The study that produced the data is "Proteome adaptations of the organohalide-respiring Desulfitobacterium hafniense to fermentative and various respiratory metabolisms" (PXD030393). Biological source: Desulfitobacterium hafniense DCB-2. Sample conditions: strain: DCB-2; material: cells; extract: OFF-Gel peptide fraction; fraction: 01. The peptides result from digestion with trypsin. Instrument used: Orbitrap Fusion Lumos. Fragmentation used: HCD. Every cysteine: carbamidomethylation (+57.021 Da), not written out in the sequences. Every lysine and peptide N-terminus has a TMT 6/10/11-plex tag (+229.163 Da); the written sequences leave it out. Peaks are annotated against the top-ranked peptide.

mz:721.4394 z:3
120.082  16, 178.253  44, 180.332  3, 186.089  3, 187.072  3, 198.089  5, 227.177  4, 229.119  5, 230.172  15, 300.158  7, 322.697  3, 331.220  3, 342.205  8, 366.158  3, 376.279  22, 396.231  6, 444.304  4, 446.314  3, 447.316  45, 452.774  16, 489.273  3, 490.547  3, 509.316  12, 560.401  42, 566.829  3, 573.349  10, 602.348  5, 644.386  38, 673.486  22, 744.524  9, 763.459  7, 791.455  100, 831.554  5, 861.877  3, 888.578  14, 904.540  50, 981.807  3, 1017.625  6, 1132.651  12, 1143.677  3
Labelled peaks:
120.082 → immonium F
187.072 → int DA
227.177 → int IL
229.119 → int LD
230.172 → tag ion
300.158 → int LDA
331.220 → b1
342.205 → int ILD
376.279 → y1
444.304 → b2
447.316 → y2
489.273 → int FILD
560.401 → y3
573.349 → b3
644.386 → b4
673.486 → y4
744.524 → y5
763.459 → a5
791.455 → b5
831.554 → y6
888.578 → y7
904.540 → b6
1017.625 → b7
1132.651 → b8
Call: TLEAFILDAAGSAILAK
Reliability: 99%
Mods: only the fixed ones | Calculated mass: 2161.2764 Da | Explained intensity: 79% | Protein match: Vitamin B12 dependent methionine synthase activation region (Dhaf_3878, B8FSA6) | Protein positions: 117-133 | Organism: Desulfitobacterium hafniense | Order not fixed by the main ion series: none